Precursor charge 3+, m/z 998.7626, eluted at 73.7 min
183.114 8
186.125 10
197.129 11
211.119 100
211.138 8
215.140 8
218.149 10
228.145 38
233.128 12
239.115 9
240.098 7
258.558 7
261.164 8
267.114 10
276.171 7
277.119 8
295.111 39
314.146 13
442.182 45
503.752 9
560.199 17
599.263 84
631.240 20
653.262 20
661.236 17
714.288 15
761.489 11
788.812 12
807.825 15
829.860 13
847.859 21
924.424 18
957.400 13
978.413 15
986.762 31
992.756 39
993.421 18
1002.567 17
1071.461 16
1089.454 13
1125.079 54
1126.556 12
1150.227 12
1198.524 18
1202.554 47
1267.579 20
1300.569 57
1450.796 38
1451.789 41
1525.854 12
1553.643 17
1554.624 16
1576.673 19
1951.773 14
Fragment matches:
276.171 y(2)
599.263 y(4)
714.288 y(5)
957.400 y(8)
1071.461 y(10)
1267.579 y(12)
847.859 y(15)++
228.145 b(2)
924.424 b(8)
1300.569 b(11)
807.825 b(13)++
1198.524 b(22)++
442.182 y(7)-NH3++
211.119 b(2)-NH3
992.756 p-H2O+++
197.129 internal PV
Top hit: ARPYSGYENFDFEIPVGGGVSDC[Carbamidomethyl]YTR with a calcium ion in place of two protons (+37.947 Da) (unlocalised) - low
Measured neutral mass: 2993.266 Da

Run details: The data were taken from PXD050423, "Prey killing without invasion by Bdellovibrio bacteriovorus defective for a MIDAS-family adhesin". Conditions of this sample: organism: Escherichia coli prey with Bdellovibrio bacteriovorus predator; strain: B. bacteriovorus HD100 Δbd0875 on E. coli S17-1; material: empty bdelloplasts enriched by Percoll gradient; genotype: predator deletion of bd0875 (MIDAS adhesin). Protease: trypsin. Instrument: Q Exactive (fragmentation by HCD).